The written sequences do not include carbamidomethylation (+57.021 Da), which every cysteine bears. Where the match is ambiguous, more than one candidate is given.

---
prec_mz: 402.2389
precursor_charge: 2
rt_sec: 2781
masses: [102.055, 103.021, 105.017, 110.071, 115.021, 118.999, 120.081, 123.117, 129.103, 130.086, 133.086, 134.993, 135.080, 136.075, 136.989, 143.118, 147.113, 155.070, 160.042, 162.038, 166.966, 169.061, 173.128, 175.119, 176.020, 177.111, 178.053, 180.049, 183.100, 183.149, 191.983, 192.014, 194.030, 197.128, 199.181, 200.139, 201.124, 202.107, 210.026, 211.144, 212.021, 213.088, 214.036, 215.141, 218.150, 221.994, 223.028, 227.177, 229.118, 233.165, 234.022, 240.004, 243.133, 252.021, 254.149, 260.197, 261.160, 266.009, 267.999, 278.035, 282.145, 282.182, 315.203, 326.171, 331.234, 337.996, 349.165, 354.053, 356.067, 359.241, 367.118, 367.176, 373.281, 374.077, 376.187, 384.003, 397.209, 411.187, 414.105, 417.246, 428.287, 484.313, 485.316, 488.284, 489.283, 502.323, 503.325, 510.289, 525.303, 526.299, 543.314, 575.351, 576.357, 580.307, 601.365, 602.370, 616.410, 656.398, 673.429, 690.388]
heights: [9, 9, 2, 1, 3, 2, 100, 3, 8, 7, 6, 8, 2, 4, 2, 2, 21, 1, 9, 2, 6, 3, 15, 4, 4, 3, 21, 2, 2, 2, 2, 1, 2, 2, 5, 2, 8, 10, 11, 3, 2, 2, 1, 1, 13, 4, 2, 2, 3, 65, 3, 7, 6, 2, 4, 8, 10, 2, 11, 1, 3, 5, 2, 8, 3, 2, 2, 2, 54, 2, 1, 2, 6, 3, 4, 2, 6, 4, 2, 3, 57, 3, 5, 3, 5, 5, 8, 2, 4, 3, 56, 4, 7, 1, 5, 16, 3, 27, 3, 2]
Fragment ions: 120.081: imm F, 129.103: y1-H2O, 130.086: y1-NH3, 147.113: y1, 183.149: int. PL-CO, 200.139: y2-H2O, 201.124: y2-NH3, 211.144: int. PL, 213.088: int. DP, 218.150: y2, 229.118: int. ID, 233.165: a2, 261.160: b2, 282.182: int. PLA, 326.171: int. IDP, 331.234: y3, 376.187: b3, 397.209: int. DPLA, 428.287: y4, 525.303: y5-H2O, 543.314: y5, 656.398: y6
Leading candidate: FIDPLAK, near certain, 99%
PTMs: none; Formula: C39H62N8O10; Calculated mass: 802.4589 Da; Share of listed intensity explained: 52%; Bond coverage: 6 of 6; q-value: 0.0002; Taxon: Homo sapiens; Order not fixed by the main ion series: none

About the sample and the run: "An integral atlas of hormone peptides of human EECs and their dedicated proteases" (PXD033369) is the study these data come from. Organism: Homo sapiens. Sample details: genotype: CPE knockout. Proteins were cut into peptides with trypsin. Instrument: Orbitrap Exploris 480.